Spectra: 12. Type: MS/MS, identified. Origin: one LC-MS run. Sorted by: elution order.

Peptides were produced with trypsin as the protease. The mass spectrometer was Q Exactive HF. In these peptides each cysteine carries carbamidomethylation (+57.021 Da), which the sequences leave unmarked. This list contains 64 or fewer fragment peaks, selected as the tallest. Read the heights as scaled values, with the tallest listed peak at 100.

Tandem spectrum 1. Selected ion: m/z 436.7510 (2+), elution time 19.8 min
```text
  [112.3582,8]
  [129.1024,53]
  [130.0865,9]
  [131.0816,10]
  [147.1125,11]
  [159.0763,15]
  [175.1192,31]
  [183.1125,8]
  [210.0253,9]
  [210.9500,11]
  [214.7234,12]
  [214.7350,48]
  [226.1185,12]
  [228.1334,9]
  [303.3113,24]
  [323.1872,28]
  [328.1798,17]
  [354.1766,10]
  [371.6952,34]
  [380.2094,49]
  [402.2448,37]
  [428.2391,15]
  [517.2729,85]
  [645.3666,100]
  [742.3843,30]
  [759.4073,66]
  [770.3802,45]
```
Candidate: INKDQVR, probability 0.98
Ions assigned:
m/z 175.1192: y(1)
m/z 228.1334: b(2)
m/z 323.1872: y(5) 2+
m/z 371.6952: y(6)-NH3 2+
m/z 380.2094: y(6) 2+
m/z 402.2448: y(3)
m/z 428.2391: parent-NH3 2+
m/z 517.2729: y(4)
m/z 645.3666: y(5)
m/z 742.3843: y(6)-NH3
m/z 759.4073: y(6)

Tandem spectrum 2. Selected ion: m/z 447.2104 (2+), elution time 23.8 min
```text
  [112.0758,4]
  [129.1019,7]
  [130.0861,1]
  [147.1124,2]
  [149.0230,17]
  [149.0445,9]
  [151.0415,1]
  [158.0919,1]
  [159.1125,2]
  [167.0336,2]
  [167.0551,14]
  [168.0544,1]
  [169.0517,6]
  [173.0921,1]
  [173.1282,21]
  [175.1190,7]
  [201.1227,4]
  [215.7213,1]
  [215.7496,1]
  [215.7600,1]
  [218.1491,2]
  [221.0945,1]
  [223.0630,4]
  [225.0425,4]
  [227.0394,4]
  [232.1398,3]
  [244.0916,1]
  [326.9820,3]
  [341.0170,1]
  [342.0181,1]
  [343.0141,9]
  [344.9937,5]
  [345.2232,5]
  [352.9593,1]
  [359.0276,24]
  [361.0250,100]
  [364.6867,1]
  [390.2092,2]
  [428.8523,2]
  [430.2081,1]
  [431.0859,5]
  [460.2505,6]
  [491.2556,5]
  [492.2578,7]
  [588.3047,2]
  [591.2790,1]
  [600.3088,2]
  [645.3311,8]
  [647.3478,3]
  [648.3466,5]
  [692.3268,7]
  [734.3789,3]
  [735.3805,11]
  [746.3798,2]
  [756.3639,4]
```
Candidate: M(+15.99)TGQDIGR, probability 0.90
Ions assigned:
m/z 158.0919: y(1)-NH3
m/z 175.1190: y(1)
m/z 221.0945: a(2)
m/z 232.1398: y(2)
m/z 345.2232: y(3)
m/z 364.6867: y(7)-H2O 2+
m/z 460.2505: y(4)
m/z 588.3047: y(5)
m/z 645.3311: y(6)
m/z 746.3798: y(7)

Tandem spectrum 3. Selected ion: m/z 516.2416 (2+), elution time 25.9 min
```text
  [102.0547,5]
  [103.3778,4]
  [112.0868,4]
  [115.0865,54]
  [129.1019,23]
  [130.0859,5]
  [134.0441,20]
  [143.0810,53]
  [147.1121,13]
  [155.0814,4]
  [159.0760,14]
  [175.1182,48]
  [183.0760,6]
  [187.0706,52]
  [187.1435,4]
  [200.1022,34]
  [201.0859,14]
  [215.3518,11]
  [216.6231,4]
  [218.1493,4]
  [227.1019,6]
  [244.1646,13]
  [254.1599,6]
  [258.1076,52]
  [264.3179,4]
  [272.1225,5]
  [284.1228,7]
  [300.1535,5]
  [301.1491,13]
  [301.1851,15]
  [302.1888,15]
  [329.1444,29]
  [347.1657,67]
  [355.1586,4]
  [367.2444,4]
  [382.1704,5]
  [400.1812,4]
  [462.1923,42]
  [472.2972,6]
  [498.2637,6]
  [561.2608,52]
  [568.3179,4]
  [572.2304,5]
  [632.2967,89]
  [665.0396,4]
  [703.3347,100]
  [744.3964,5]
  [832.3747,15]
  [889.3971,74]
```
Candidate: AAGEAAVDGDR, probability 0.99
Ions assigned:
m/z 102.0547: Imm-E
m/z 112.0868: Imm-R-NH3
m/z 115.0865: a(2)
m/z 143.0810: b(2)
m/z 159.0760: internal GE-CO
m/z 175.1182: y(1)
m/z 183.0760: internal EA-H2O
m/z 187.0706: internal GE
m/z 200.1022: b(3)
m/z 201.0859: internal EA
m/z 258.1076: internal AGE
m/z 272.1225: internal EAA
m/z 301.1491: a(4)
m/z 329.1444: b(4)
m/z 347.1657: y(3)
m/z 382.1704: b(5)-H2O
m/z 400.1812: b(5)
m/z 462.1923: y(4)
m/z 561.2608: y(5)
m/z 632.2967: y(6)
m/z 703.3347: y(7)
m/z 832.3747: y(8)
m/z 889.3971: y(9)

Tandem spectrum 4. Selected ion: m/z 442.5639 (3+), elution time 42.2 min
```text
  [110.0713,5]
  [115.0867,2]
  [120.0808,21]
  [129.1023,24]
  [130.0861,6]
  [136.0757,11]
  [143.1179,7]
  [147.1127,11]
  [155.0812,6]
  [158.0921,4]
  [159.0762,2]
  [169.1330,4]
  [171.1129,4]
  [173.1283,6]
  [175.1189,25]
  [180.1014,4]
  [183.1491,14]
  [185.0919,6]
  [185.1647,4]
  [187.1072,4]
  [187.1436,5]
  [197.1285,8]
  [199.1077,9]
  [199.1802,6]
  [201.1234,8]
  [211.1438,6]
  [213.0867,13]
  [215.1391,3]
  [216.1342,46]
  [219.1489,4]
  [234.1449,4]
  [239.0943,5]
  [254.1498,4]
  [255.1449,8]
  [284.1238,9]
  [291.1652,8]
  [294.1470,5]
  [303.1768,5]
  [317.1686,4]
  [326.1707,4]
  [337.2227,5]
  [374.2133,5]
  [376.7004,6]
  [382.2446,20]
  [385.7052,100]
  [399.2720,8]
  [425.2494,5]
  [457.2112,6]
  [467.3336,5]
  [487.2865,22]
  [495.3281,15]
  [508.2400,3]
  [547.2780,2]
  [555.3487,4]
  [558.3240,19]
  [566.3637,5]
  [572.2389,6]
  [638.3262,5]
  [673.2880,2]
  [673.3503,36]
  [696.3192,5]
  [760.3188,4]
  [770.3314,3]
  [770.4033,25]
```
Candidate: KGPVIASTDYM(+15.99)K, probability 0.90
Ions assigned:
m/z 129.1023: y(1)-H2O
m/z 130.0861: y(1)-NH3
m/z 136.0757: Imm-Y
m/z 147.1127: y(1)
m/z 294.1470: y(2)
m/z 382.2446: b(4)
m/z 457.2112: y(3)
m/z 467.3336: a(5)
m/z 495.3281: b(5)
m/z 508.2400: y(4)-CH4SO
m/z 566.3637: b(6)
m/z 572.2389: y(4)
m/z 673.2880: y(5)
m/z 696.3192: y(6)-CH4SO
m/z 760.3188: y(6)

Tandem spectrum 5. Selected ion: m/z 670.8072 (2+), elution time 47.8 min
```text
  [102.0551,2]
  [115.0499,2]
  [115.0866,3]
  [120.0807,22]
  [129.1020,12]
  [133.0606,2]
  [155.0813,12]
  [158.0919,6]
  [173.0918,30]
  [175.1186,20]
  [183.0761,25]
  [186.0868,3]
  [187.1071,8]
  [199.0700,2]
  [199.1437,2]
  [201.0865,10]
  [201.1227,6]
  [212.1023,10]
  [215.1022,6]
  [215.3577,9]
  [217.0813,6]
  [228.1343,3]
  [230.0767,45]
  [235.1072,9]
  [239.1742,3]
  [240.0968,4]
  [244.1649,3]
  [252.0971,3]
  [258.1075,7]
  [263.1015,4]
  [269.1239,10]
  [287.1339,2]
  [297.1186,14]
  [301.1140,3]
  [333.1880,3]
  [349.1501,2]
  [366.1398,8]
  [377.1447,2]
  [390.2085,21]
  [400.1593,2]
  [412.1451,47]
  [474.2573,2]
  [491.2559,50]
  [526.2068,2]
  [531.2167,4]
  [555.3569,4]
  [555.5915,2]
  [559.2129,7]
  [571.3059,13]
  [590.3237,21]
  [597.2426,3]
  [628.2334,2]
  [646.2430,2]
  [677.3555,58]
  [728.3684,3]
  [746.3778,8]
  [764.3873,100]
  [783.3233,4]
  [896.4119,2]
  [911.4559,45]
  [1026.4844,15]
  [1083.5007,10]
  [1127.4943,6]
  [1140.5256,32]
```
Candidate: EAGGDFSSVTGGTR, probability 0.99
Ions assigned:
m/z 102.0551: a(1)
m/z 115.0499: internal GG
m/z 120.0807: Imm-F
m/z 158.0919: y(1)-NH3
m/z 173.0918: a(2)
m/z 175.1186: y(1)
m/z 183.0761: b(2)-H2O
m/z 186.0868: internal AGG
m/z 187.1071: internal SV
m/z 201.0865: b(2)
m/z 201.1227: internal VT
m/z 230.0767: internal GGD
m/z 235.1072: internal FS
m/z 240.0968: b(3)-H2O
m/z 258.1075: b(3)
m/z 263.1015: internal DF
m/z 297.1186: b(4)-H2O
m/z 301.1140: internal AGGD
m/z 333.1880: y(3)
m/z 377.1447: internal GGDF
m/z 390.2085: y(4)
m/z 412.1451: b(5)-H2O
m/z 491.2559: y(5)
m/z 559.2129: b(6)-H2O
m/z 590.3237: y(6)
m/z 646.2430: b(7)-H2O
m/z 677.3555: y(7)
m/z 746.3778: y(8)-H2O
m/z 764.3873: y(8)
m/z 911.4559: y(9)
m/z 1026.4844: y(10)
m/z 1083.5007: y(11)
m/z 1140.5256: y(12)

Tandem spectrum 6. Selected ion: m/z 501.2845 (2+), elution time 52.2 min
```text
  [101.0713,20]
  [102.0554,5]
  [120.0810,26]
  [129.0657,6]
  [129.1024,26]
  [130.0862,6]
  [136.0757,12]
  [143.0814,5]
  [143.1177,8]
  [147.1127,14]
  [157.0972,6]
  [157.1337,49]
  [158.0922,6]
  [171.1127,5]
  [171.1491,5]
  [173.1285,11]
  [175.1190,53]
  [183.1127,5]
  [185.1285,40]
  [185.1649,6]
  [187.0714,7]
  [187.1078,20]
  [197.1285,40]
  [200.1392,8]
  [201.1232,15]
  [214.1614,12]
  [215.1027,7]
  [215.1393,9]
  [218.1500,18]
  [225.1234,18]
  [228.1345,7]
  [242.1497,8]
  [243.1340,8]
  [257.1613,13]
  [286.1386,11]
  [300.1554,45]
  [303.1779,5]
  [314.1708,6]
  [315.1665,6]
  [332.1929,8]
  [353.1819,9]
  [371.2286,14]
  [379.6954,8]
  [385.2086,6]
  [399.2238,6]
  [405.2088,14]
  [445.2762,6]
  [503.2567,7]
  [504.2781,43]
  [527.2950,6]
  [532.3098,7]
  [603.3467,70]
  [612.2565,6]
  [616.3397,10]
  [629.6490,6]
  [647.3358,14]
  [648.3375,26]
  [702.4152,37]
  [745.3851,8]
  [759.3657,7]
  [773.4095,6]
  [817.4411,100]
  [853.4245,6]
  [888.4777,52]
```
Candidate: IADVVVTER, probability 0.99
Ions assigned:
m/z 102.0554: Imm-E
m/z 157.1337: a(2)
m/z 158.0922: y(1)-NH3
m/z 173.1285: internal VT-CO
m/z 175.1190: y(1)
m/z 183.1127: internal VT-H2O
m/z 185.1285: b(2)
m/z 187.0714: internal AD
m/z 187.1078: internal DV-CO
m/z 201.1232: internal VT
m/z 215.1027: internal DV
m/z 286.1386: internal ADV
m/z 300.1554: b(3)
m/z 314.1708: internal DVV
m/z 371.2286: a(4)
m/z 385.2086: internal ADVV
m/z 399.2238: b(4)
m/z 405.2088: y(3)
m/z 504.2781: y(4)
m/z 603.3467: y(5)
m/z 702.4152: y(6)
m/z 817.4411: y(7)
m/z 888.4777: y(8)

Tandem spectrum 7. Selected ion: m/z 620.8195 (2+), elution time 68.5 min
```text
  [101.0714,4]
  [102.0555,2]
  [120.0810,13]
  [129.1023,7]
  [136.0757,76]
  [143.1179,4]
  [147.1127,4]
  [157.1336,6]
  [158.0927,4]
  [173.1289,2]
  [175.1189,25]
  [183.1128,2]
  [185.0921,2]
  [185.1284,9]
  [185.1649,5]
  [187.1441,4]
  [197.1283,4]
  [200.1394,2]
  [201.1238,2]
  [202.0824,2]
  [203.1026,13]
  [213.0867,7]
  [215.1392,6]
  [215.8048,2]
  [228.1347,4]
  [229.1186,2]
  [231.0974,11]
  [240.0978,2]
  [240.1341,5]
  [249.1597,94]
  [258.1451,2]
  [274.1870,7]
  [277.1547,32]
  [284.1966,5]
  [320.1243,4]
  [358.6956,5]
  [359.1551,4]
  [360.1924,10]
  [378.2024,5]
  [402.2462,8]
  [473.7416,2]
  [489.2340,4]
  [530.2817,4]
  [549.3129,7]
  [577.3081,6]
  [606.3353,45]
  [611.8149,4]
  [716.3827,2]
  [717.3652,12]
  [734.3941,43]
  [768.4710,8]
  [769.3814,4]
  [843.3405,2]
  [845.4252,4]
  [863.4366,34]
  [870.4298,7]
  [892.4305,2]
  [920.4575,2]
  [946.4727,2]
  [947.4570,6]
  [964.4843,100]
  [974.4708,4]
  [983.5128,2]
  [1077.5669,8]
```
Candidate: YLTEQGFQVR, probability 0.99
Ions assigned:
m/z 101.0714: Imm-Q
m/z 102.0555: Imm-E
m/z 120.0810: Imm-F
m/z 136.0757: Imm-Y
m/z 158.0927: y(1)-NH3
m/z 175.1189: y(1)
m/z 187.1441: internal LT-CO
m/z 197.1283: internal LT-H2O
m/z 200.1394: internal QV-CO
m/z 203.1026: internal TE-CO
m/z 213.0867: internal TE-H2O
m/z 215.1392: internal LT
m/z 228.1347: internal QV
m/z 231.0974: internal TE
m/z 249.1597: a(2)
m/z 274.1870: y(2)
m/z 277.1547: b(2)
m/z 359.1551: internal TEQ
m/z 360.1924: b(3)-H2O
m/z 378.2024: b(3)
m/z 402.2462: y(3)
m/z 473.7416: y(8)-H2O 2+
m/z 489.2340: b(4)-H2O
m/z 530.2817: y(9)-H2O 2+
m/z 549.3129: y(4)
m/z 606.3353: y(5)
m/z 611.8149: parent-H2O 2+
m/z 717.3652: y(6)-NH3
m/z 734.3941: y(6)
m/z 845.4252: y(7)-H2O
m/z 863.4366: y(7)
m/z 946.4727: y(8)-H2O
m/z 947.4570: y(8)-NH3
m/z 964.4843: y(8)
m/z 1077.5669: y(9)

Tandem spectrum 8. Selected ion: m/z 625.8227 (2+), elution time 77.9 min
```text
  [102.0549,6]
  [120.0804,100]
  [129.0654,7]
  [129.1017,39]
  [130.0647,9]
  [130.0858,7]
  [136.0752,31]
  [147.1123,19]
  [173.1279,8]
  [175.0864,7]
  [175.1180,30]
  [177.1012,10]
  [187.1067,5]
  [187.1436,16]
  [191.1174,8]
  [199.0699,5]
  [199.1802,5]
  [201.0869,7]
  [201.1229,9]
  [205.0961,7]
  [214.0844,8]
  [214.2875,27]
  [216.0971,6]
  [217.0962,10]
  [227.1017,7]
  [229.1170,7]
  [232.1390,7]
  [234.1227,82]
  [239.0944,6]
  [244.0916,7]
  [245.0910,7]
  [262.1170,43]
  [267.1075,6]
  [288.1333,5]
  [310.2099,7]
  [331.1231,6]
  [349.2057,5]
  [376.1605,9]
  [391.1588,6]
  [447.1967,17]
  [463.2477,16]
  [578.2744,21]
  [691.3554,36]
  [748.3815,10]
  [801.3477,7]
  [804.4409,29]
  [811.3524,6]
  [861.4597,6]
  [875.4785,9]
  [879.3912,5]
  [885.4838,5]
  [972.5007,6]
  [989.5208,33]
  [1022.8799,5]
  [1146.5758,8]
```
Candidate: NFNALLDNTTK, probability 0.99
Ions assigned:
m/z 120.0804: Imm-F
m/z 129.1017: y(1)-H2O
m/z 130.0858: y(1)-NH3
m/z 147.1123: y(1)
m/z 201.1229: internal LD-CO
m/z 216.0971: internal NT
m/z 229.1170: internal LD
m/z 234.1227: a(2)
m/z 245.0910: b(2)-NH3
m/z 262.1170: b(2)
m/z 331.1231: internal DNT
m/z 349.2057: y(3)
m/z 376.1605: b(3)
m/z 447.1967: b(4)
m/z 463.2477: y(4)
m/z 578.2744: y(5)
m/z 691.3554: y(6)
m/z 804.4409: y(7)
m/z 875.4785: y(8)
m/z 972.5007: y(9)-NH3
m/z 989.5208: y(9)
Looks chimeric with: GDAFITTEIER, 2+, precursor 626.31. Ions: y(1) 175.1180, b(3) 244.0916, b(4) 391.1588, y(6) 748.3815, y(7) 861.4597

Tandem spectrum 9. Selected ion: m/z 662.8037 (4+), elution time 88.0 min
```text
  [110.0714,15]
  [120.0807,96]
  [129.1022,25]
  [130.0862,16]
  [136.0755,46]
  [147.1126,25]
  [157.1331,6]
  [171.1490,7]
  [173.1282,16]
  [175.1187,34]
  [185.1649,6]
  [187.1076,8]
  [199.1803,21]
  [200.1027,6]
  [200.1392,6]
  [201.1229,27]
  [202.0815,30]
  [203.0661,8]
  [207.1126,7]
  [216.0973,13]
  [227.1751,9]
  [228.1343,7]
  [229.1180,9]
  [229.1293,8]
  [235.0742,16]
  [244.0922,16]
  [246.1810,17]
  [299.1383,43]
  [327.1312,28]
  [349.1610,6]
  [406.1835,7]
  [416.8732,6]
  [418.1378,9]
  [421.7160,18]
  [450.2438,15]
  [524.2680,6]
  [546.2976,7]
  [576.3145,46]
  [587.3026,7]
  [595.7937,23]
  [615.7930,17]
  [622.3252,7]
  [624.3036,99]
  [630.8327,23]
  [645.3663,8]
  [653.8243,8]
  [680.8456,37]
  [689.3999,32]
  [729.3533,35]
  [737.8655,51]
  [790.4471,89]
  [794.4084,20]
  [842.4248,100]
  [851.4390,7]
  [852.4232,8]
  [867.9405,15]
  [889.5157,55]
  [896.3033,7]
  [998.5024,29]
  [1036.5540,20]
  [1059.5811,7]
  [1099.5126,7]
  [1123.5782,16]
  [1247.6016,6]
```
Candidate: SGTNEDYM(+15.99)FLNLGPNHPSAHGAFR, probability 0.90
Ions assigned:
m/z 110.0714: Imm-H
m/z 120.0807: Imm-F
m/z 136.0755: Imm-Y
m/z 175.1187: y(1)
m/z 200.1392: internal LN-CO
m/z 216.0973: internal TN
m/z 228.1343: internal LN
m/z 244.0922: internal NE
m/z 349.1610: internal PNH
m/z 406.1835: internal GPNH
m/z 421.7160: y(8) 2+
m/z 450.2438: y(4)
m/z 587.3026: y(5)
m/z 595.7937: y(11) 2+
m/z 615.7930: y(12)-NH3 2+
m/z 624.3036: y(12) 2+
m/z 680.8456: y(13) 2+
m/z 729.3533: y(14)-NH3 2+
m/z 737.8655: y(14) 2+
m/z 794.4084: y(15) 2+
m/z 842.4248: y(8)
m/z 867.9405: y(16) 2+
m/z 896.3033: b(8)-H2O
m/z 1247.6016: y(12)

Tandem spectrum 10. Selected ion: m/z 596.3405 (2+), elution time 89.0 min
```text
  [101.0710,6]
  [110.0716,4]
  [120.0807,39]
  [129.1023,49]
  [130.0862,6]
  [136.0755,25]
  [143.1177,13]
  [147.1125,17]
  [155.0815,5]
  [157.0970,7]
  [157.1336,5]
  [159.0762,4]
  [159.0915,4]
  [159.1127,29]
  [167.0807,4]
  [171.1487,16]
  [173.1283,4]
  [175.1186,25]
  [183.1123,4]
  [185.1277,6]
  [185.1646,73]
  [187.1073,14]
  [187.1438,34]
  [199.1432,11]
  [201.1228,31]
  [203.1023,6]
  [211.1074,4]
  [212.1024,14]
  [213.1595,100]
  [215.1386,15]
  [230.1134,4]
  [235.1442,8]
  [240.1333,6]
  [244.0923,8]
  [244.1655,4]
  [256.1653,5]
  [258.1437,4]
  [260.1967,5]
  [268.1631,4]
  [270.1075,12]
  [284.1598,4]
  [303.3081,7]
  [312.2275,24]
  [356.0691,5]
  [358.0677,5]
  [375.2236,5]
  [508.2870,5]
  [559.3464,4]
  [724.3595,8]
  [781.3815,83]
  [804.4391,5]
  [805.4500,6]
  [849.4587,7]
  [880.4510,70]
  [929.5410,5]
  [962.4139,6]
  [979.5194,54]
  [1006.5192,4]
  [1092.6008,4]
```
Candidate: VLVVGSEVFSR, probability 0.99
Ions assigned:
m/z 120.0807: Imm-F
m/z 129.1023: internal VG-CO
m/z 157.0970: internal VG
m/z 171.1487: internal VV-CO
m/z 175.1186: y(1)
m/z 185.1646: a(2)
m/z 199.1432: internal VV
m/z 213.1595: b(2)
m/z 256.1653: internal VVG
m/z 312.2275: b(3)
m/z 508.2870: y(4)
m/z 724.3595: y(6)
m/z 781.3815: y(7)
m/z 880.4510: y(8)
m/z 979.5194: y(9)
m/z 1092.6008: y(10)

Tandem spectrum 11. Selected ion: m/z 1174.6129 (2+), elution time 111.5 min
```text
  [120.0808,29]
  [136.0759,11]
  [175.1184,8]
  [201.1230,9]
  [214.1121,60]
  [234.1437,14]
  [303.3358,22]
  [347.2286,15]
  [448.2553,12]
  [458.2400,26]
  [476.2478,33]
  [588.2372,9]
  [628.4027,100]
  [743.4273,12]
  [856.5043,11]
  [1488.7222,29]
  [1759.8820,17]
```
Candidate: IFGSAIASLDSACQALDPALISK, probability 0.90
Ions assigned:
m/z 120.0808: Imm-F
m/z 201.1230: internal SL
m/z 234.1437: y(2)
m/z 347.2286: y(3)
m/z 448.2553: a(5)
m/z 458.2400: b(5)-H2O
m/z 476.2478: b(5)
m/z 628.4027: y(6)
m/z 743.4273: y(7)
m/z 856.5043: y(8)
m/z 1488.7222: y(14)
m/z 1759.8820: y(17)

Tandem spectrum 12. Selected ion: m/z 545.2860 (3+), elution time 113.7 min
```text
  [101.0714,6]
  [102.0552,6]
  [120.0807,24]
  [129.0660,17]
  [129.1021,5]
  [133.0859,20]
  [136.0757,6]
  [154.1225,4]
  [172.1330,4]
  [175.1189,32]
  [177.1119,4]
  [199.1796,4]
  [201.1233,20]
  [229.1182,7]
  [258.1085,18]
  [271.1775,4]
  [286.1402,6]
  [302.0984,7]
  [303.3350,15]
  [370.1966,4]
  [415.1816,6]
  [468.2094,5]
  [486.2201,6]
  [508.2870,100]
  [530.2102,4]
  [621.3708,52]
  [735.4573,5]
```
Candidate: GAEIDLGEDIIGYLR, probability 0.90
Ions assigned:
m/z 101.0714: a(2)
m/z 102.0552: Imm-E
m/z 129.0660: b(2)
m/z 136.0757: Imm-Y
m/z 175.1189: y(1)
m/z 201.1233: internal ID-CO
m/z 229.1182: internal ID
m/z 258.1085: b(3)
m/z 271.1775: y(2)-NH3
m/z 286.1402: internal DLG
m/z 302.0984: internal GED
m/z 415.1816: internal DLGE
m/z 468.2094: b(5)-H2O
m/z 486.2201: b(5)
m/z 508.2870: y(4)
m/z 621.3708: y(5)